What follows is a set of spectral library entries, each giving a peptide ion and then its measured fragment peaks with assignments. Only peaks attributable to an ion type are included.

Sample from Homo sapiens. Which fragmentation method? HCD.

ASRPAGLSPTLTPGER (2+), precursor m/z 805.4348
112.087 9 immonium R-17
141.102 2 int. PA-28
155.081 6 int. PG
157.108 5 y1-18
158.092 5 y1-17
159.076 2 b2
169.097 2 int. PA
175.119 45 y1
226.118 10 int. PAG
238.117 1 int. TPG-18
256.129 2 int. TPG
284.124 12 int. PGE
287.182 10 a3
297.165 3 b3-18
298.150 5 b3-17
315.177 81 b3
339.201 3 int. PAGL
344.154 2 y3-17
410.225 1 b9-18^2+
426.232 5 int. PAGLS
441.208 45 y4-17
458.235 37 y4
466.238 1 b5-17
523.264 2 b6-17
540.289 2 b6
541.266 2 y5-18
542.257 5 y5-17
559.286 9 y5
625.374 2 a7
636.347 6 b7-17
639.340 2 y13-18^2+
648.349 7 y13^2+
653.370 7 b7
672.359 6 y6
712.407 2 a8
717.884 12 y14-17^2+
722.390 5 b8-18
723.373 8 b8-17
726.402 6 y14^2+
740.408 12 b8
761.404 2 y15-17^2+
796.430 54 parent-18^2+
870.463 33 y8
938.500 8 b10
939.491 2 y9-18
957.495 29 y9
1023.594 8 a11
1051.583 12 b11
1070.583 8 y10
1124.636 17 a12
1127.601 15 y11
1134.624 13 b12-18
1152.634 39 b12
1198.641 7 y12
1277.668 6 y13-18
1278.677 7 y13-17
1295.693 100 y13
1435.754 32 b15
Probability: 0.99

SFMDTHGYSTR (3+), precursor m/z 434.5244
110.072 5 immonium H
120.081 16 immonium F
175.120 4 y1
195.089 3 int. HG
207.114 100 a2
235.108 14 b2
239.114 7 int. TH
247.075 4 int. MD
276.168 3 y2
360.676 3 y6^2+
363.200 4 y3
411.202 3 y7^2+
468.715 3 y8^2+
485.185 4 int. MDTH
526.266 5 y4
534.235 10 y9^2+
583.285 34 y5
720.342 5 y6
821.398 2 y7
936.425 2 y8
Probability: 0.99